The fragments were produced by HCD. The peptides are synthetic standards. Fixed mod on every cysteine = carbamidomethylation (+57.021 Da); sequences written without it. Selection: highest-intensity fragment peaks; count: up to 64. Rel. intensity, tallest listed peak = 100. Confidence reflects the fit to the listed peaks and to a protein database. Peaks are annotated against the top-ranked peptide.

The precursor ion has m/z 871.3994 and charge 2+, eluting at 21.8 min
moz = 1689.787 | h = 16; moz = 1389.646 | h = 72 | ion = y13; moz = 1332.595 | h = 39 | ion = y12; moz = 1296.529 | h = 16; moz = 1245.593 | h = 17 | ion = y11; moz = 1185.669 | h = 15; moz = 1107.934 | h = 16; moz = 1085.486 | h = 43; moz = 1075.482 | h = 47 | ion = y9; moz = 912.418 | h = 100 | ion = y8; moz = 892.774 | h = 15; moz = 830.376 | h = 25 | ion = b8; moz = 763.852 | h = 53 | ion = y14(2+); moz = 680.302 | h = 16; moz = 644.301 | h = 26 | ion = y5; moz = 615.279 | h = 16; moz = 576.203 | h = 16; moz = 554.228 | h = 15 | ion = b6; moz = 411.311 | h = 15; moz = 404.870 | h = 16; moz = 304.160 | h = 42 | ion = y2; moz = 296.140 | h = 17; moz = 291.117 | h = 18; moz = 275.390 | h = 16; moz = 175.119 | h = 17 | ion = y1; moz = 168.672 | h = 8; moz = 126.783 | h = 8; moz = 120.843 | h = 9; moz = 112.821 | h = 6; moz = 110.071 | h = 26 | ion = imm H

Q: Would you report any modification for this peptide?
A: No, nothing to report.

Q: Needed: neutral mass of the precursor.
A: By the relation M = (m/z − 1.00728) × 2, M is 1740.784 Da.

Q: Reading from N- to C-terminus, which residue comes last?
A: That is arginine (R).

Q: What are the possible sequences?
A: NTHGSGIYPGNPQDER 99%

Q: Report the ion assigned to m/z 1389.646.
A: m/z 1389.646 is assigned as y13, that is, the last 13 residues (GSGIYPGNPQDER), charge 1+.

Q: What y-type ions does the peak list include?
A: y1, y2, y5, y8, y9, y11, y12, y13 and y14.

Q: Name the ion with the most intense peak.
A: m/z 912.418 is y8: the last 8 residues (PGNPQDER), charge 1+.

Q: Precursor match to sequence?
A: Error in ppm: +1.5 (calculated m/z 871.3981).